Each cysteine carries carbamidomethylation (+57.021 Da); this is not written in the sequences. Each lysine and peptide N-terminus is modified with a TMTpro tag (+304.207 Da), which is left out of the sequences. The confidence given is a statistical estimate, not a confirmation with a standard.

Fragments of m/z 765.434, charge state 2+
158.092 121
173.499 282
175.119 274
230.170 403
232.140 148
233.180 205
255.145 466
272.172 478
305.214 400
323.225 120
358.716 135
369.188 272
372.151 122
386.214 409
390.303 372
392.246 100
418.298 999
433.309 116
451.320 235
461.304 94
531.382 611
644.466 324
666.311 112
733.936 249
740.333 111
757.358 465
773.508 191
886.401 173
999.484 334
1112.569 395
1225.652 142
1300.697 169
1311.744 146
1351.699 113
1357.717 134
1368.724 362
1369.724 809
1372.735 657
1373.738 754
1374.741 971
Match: LIIENQENPR [very high]
Modifications: only the fixed ones
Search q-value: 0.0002
Organism: Rattus norvegicus
Annotation:
158.092	y1-NH3
175.119	y1
255.145	y2-NH3
272.172	y2
305.214	tag ion
369.188	y3-NH3
372.151	ENQ internal
386.214	y3
390.303	a1
418.298	b1
531.382	b2
644.466	b3
740.333	y6-NH3
757.358	y6
773.508	b4
886.401	y7
999.484	y8
1112.569	y9

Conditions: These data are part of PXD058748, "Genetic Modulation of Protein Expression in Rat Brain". The analysed material came from Rattus norvegicus. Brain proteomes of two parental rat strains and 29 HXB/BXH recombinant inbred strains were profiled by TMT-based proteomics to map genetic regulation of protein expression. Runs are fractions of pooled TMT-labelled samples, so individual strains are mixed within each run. Sample conditions: material: whole brain. Proteolysis was carried out with trypsin. MS/MS on Orbitrap Fusion, fragmentation by HCD.